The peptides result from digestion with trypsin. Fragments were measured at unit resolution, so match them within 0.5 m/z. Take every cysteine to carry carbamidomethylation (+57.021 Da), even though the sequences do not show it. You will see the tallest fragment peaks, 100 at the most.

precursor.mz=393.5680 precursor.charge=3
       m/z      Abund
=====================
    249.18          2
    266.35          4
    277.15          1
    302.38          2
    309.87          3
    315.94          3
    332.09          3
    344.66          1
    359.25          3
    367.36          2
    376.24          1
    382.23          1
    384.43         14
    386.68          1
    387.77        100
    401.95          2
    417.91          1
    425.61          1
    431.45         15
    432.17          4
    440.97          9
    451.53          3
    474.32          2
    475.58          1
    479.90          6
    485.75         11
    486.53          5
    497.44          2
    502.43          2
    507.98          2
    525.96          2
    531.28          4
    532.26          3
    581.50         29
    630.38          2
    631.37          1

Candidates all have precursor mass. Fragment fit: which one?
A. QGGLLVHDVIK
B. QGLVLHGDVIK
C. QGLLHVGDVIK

C; QGLLHVGDVIK.

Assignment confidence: 99%
Fragment annotation: 359.25 y3, 384.43 y7 2+, 440.97 y8 2+, 525.96 y10 2+, 387.77 prec-H2O 3+